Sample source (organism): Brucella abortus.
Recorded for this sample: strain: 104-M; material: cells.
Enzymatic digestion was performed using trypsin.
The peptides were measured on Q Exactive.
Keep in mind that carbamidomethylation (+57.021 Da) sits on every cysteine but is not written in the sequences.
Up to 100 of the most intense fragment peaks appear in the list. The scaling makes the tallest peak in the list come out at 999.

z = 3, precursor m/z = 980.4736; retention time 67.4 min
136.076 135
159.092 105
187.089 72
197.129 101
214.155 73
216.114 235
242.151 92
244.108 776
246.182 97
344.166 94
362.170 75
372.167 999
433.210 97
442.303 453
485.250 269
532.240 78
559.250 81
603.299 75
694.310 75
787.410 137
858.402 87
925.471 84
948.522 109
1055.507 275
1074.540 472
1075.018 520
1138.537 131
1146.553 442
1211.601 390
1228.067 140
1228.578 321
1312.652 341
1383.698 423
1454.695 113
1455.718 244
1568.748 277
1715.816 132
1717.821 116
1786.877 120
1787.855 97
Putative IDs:
- GWQLYGSPTYAFNAATGVMHCGQPVVK	high, 99%
Molecular formula: C133H195N35O37S2; Precursor mass error: +3.2 ppm; Explained intensity: 79%; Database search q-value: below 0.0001; Protein match: DUF1737 domain-containing protein (BruAb2_0352, Q579A1); Neutral mass: 2938.399 Da; Order not shown by the fragments: G1-W2, G6-S7, P8-Y10, N13-A14, G17-V18, M19-H20, C21-Q23, P24-V25, V26-K27
Assignments: y2 at 246.182; y4 at 442.303; y7 at 787.410; y9 at 1055.507; y11 at 1211.601; y12 at 1312.652; y13 at 1383.698; y15 at 1568.748; y16 at 1715.816; y17 at 1786.877; y20 2+ at 1074.540; y22 2+ at 1146.553; y23 2+ at 1228.067; b2 at 244.108; b3 at 372.167; b4 at 485.250; a2 at 216.114; a3 at 344.166; internal PV at 197.129; internal QL-CO at 214.155; internal QL at 242.151; internal PTY at 362.170; internal PTYA at 433.210; imm. Y at 136.076; imm. W at 159.092; y23 2+ isotope at 1228.578